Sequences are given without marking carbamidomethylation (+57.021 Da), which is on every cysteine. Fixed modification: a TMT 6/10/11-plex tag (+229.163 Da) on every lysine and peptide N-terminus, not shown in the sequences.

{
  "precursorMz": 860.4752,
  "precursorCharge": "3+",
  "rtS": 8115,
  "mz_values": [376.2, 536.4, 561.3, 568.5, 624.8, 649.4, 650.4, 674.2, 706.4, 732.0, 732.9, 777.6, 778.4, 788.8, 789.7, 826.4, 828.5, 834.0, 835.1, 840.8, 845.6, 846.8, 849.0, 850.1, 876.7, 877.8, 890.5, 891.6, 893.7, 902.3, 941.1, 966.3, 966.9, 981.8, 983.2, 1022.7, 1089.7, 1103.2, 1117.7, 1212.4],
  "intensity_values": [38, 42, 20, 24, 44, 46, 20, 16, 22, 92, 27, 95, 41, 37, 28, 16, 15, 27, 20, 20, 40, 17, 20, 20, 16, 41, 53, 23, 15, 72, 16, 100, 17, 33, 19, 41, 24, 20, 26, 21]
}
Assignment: RETYCPVIVDNLIQLCK (prob. 99%)
Chemical formula: C108[13C]8H193N27[15N]2O32S2
Matched intensity: 63%
Backbone bonds with an ion: 9 of 16
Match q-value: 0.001
Peaks accounted for:
ion	m/z
y1+	376.2
y2+	536.4
y3+	649.4
y4+	777.6
y5+	890.5
y7+	1117.7
b7++	568.5
b8++	624.8
b10++	732.0
b11++	788.8
b12++	845.6
b13++	902.3
b14++	966.3
b15++	1022.7
y3+ isotope	650.4
y4+ isotope	778.4
y5+ isotope	891.6

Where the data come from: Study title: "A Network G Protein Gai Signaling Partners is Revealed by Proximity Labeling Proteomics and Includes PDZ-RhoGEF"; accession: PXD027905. The analysed material came from Homo sapiens. The proteins underwent trypsin digestion. Instrument: Orbitrap Fusion (fragmentation by CID). Fragment masses are of low resolution, good to about 0.5 m/z.